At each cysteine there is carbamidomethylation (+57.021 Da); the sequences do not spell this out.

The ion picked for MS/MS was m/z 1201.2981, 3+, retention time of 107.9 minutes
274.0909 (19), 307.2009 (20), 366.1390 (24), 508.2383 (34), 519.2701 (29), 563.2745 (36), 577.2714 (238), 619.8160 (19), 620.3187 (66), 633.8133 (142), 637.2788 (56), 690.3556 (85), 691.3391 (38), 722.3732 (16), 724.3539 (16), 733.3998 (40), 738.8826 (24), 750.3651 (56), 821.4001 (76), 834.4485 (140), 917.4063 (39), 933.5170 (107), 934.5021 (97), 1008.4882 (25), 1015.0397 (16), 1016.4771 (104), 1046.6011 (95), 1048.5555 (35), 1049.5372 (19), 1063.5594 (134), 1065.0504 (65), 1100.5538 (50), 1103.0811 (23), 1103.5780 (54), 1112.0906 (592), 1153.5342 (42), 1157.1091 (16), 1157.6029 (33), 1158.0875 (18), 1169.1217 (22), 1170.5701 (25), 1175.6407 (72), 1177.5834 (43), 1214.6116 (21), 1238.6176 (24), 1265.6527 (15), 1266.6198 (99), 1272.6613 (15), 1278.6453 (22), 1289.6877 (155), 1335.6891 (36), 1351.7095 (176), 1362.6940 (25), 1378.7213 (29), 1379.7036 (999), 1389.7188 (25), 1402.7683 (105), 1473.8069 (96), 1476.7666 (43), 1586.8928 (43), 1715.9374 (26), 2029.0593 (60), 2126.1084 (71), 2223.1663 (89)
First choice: S[Formyl]GNTFRPEVHLLPPPSEELALNELVTLTCLAR
Probability: 0.45
Also possible: SGNT[Formyl]FRPEVHLLPPPSEELALNELVTLTCLAR, 0.35; [Formyl]-SGNTFRPEVHLLPPPSEELALNELVTLTCLAR, 0.05
Measured neutral mass: 3600.872 Da
Explained peaks, taking the likeliest candidate: y4 at 519.2701, y5 at 620.3187, y6 at 733.3998, y7 at 834.4485, y8 at 933.5170, y9 at 1046.6011, y10 at 1175.6407, y11 at 1289.6877, y12 at 1402.7683, y13 at 1473.8069, y14 at 1586.8928, y15 at 1715.9374, y18 at 2029.0593, y18(2+) at 1015.0397, y19 at 2126.1084, y19(2+) at 1063.5594, y20 at 2223.1663, y20(2+) at 1112.0906, b8 at 917.4063, b9 at 1016.4771, b10 at 1153.5342, b10(2+) at 577.2714, b11 at 1266.6198, b11(2+) at 633.8133, b12 at 1379.7036, b12(2+) at 690.3556, b13 at 1476.7666, b13(2+) at 738.8826, b18(2+) at 1008.4882, b20(2+) at 1100.5538, b23(2+) at 1278.6453, y11-NH3 at 1272.6613, y20-H2O(2+) at 1103.0811, y20-NH3(2+) at 1103.5780, a11 at 1238.6176, a12 at 1351.7095, int PPPSE at 508.2383, int PPPSEE at 637.2788

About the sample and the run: The sample originates from Homo sapiens. The sample: material: wound fluid; clinical group: fingertip amputation wound; treatment: silicone finger cap. Digestion: trypsin. Instrument for these spectra: Q Exactive HF.